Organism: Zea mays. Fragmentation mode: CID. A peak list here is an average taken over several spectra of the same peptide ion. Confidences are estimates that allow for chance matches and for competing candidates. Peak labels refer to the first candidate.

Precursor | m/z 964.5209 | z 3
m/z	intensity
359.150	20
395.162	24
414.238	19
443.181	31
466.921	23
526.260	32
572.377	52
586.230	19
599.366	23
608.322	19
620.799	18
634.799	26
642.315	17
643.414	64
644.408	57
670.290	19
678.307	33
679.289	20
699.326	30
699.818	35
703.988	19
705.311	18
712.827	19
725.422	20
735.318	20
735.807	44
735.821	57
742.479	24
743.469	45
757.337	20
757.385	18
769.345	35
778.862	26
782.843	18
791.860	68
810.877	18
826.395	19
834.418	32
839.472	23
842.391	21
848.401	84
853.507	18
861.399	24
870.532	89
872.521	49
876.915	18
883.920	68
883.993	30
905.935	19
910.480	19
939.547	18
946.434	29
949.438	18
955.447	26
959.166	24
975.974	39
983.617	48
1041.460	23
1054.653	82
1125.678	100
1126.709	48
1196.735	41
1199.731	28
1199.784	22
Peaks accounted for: 572.38 = y5, 643.41 = y6, 742.48 = y7, 870.53 = y8, 983.62 = y9, 1054.65 = y10, 1125.68 = y11, 1196.74 = y12, 1041.46 = b9, 634.80 = b12 2+, 699.33 = b13 2+, 791.86 = b15 2+, 848.40 = b16 2+, 883.92 = b17 2+, 853.51 = y8-NH3, 839.47 = y17-NH3 2+, 782.84 = b15-H2O 2+, 946.43 = b19-NH3 2+, 699.82 = b13 2+ isotope
Putative peptide: ILAC(cam)M(ox)HGLEVGAEANLAAAIQVAQLALK [fairly high, 90%]
Bonds covered: 12 of 27
Residues the ladder does not order: I1-E9, V10-A12, A14-N15, Q24-K28